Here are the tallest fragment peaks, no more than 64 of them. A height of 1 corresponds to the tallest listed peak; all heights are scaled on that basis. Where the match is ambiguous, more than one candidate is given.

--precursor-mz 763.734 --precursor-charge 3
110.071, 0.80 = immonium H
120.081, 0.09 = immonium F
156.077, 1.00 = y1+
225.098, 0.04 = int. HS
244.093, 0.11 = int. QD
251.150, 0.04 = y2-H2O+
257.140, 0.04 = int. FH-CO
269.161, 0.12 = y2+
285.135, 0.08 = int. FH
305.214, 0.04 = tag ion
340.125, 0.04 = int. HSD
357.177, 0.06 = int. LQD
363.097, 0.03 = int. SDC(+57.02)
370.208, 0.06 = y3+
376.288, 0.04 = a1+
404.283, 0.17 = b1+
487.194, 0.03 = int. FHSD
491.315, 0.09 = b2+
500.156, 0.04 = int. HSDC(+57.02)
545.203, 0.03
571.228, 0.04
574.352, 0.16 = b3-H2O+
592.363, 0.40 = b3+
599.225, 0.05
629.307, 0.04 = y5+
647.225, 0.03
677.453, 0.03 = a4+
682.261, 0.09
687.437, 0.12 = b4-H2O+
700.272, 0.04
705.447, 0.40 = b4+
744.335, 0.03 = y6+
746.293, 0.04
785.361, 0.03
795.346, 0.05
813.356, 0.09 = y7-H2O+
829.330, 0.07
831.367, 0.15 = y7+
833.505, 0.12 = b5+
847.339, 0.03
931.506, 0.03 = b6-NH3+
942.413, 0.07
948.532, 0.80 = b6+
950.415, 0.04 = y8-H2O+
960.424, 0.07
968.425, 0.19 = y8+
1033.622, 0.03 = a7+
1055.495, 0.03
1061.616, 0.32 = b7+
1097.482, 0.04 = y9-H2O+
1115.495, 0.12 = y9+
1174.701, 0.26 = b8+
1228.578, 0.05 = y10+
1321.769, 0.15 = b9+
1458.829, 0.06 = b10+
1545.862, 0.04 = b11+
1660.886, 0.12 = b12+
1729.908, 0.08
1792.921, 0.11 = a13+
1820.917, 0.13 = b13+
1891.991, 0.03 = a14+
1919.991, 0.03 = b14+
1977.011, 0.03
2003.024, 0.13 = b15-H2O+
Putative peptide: (+304.21)-VSTLQDLLFHSDC(+57.02)VTLH
Assignment confidence: confident, 99%
Mods: a TMTpro tag on the N-terminus and carbamidomethylation on C13
Elemental formula: C95[13C]7H162N24[15N]2O31S
Share of listed intensity explained: 90%
Bonds covered: 16 of 16
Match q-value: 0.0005
Peptide ends: one end was not made by the enzyme
Order taken from the database: none

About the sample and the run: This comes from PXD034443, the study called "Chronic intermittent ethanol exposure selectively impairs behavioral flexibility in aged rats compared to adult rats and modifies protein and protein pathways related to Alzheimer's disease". Origin (species): Rattus norvegicus. Experimental condition: material: hippocampus; time: aged (70 weeks old at start); tmt mix: ethanol gavage and water gavage rats; fraction: 10. Digest: trypsin. Acquired on Q Exactive HF.